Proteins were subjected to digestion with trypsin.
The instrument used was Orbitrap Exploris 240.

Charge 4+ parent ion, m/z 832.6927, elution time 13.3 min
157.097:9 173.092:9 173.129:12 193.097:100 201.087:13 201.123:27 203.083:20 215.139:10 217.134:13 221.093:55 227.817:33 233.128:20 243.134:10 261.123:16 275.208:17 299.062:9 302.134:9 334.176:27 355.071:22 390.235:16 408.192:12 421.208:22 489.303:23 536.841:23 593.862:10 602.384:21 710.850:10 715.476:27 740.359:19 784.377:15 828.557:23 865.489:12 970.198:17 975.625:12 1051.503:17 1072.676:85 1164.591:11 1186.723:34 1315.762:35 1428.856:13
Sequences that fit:
* GYISPYFANKQDTLTAELENPFILLVDKK: secure
Modifications: none
Formula: C155H239N35O46
Calculated monoisotopic mass: 3326.7438 Da
Precursor error: -0.6 ppm
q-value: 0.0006
Stretches of unproven order: G1-Y2, P5-L14, T15-E17
Interpreted peaks: 275.208 -> y2, 390.235 -> y3, 489.303 -> y4, 602.384 -> y5, 715.476 -> y6, 828.557 -> y7, 975.625 -> y8, 1072.676 -> y9, 536.841 -> y9²⁺, 1186.723 -> y10, 593.862 -> y10²⁺, 1315.762 -> y11, 1428.856 -> y12, 865.489 -> y15²⁺, 221.093 -> b2, 334.176 -> b3, 421.208 -> b4, 203.083 -> b2-H2O, 193.097 -> a2, 173.092 -> int TA, 173.129 -> int IS-CO, 201.087 -> int AE, 201.123 -> int IS, 215.139 -> int TL, 233.128 -> int PY-CO, 243.134 -> int EL, 261.123 -> int PY, 302.134 -> int TAE, 408.192 -> int PYF